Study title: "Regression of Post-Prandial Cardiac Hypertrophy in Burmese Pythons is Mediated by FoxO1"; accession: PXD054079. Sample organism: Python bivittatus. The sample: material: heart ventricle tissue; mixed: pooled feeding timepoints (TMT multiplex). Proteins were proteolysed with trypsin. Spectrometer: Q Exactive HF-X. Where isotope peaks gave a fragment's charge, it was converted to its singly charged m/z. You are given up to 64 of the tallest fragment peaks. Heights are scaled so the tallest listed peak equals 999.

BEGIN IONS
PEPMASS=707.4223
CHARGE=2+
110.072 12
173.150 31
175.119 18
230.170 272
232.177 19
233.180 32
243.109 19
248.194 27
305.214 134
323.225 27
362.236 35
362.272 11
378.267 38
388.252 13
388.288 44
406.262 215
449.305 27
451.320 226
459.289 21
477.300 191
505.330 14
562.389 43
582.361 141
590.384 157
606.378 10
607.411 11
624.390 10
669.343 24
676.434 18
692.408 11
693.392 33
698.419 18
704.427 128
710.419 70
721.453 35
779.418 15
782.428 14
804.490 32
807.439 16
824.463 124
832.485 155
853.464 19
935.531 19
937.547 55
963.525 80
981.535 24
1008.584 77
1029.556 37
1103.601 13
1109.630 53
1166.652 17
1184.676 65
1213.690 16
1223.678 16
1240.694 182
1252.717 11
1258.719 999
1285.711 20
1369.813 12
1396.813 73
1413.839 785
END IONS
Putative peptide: (tmtpro)-TALNQMK(tmtpro)
Reliability: near certain, 99%
Mods: a TMTpro tag on the N-terminus and a TMTpro tag on K7
Calculated mass: 1412.8307 Da
Precursor error: -0.4 ppm
Bonds covered: 6 of 6
Source protein: Cytochrome b-c1 complex subunit 2, mitochondrial (LOC103062051, A0A9F5IWR1)
Protein positions: 354-360
Organism: Python bivittatus
Stretches of unproven order: none
Matched peaks: 1413.84 (p), 451.32 (y1), 406.26 (b1), 477.30 (b2), 590.38 (b3), 832.49 (b5), 582.36 (y2), 305.21 (intact tag), 704.43 (b4), 824.46 (y4), 963.53 (b6), 1008.58 (y6), 710.42 (y3), 937.55 (y5), 562.39 (a3), 378.27 (a1), 693.39 (y3-NH3), 804.49 (a5), 449.31 (a2), 459.29 (b2-H2O), 935.53 (a6), 698.42 (p-H2O++), 676.43 (a4), 807.44 (y4-NH3), 692.41 (y3-H2O)